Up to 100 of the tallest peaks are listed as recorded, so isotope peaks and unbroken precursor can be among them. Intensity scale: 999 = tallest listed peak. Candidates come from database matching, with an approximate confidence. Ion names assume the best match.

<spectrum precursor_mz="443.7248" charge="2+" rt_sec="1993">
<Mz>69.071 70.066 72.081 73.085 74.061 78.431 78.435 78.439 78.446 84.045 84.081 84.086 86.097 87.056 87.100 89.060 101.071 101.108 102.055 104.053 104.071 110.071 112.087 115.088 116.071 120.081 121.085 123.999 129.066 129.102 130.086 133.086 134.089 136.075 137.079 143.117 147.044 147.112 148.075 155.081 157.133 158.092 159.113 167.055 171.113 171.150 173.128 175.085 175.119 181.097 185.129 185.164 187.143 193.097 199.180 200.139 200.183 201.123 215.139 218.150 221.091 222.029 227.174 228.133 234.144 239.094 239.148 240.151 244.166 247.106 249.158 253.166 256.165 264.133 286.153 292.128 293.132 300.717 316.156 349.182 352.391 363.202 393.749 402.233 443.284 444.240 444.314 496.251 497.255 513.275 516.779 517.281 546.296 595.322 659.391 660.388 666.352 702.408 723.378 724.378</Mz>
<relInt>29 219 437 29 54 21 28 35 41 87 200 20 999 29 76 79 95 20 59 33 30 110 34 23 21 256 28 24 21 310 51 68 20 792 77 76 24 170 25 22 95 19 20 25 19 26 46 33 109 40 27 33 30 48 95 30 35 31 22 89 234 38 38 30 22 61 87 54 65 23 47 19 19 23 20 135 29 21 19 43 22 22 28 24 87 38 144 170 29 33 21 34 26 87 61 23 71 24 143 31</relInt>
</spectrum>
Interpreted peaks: y_1 at 175.119, y_3 at 349.182, y_4 at 496.251, y_5 at 595.322, y_6 at 666.352, y_7 at 723.378, b_2 at 221.091, b_3 at 292.128, y_1-NH3 at 158.092, a_2 at 193.097, a_3 at 264.133, internal GAV at 228.133, immonium V at 72.081, immonium R-NH3 at 112.087, immonium F at 120.081, immonium Y at 136.075, immonium V 13C at 73.085, immonium F 13C at 121.085, immonium Y 13C at 137.079, b_3 13C at 293.132, y_4 13C at 497.255, y_7 13C at 724.378
Candidates:
* YGAVFSSR: very strong, 99%
Modified residues: none | Formula: C40H59N11O12 | Calculated monoisotopic mass: 885.4345 Da | Precursor mass error: +0.7 ppm | Share of listed intensity explained: 37% | Cleavages seen: 6 of 7 | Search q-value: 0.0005 | Neutral mass: 885.435 Da

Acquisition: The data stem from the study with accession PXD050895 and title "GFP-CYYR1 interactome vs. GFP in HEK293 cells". Sample from Homo sapiens. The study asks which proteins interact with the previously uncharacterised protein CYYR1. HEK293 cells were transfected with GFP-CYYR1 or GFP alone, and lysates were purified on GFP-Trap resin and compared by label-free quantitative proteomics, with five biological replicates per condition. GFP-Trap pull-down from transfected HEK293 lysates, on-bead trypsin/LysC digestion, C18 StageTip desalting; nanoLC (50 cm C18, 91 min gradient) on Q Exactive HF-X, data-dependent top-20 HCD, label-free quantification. Sample conditions: strain: HEK293; material: cell lysate; extract: GFP-Trap affinity pull-down. The peptides come from proteins digested with trypsin. For these measurements the instrument was Q Exactive HF-X and fragmentation was done by HCD.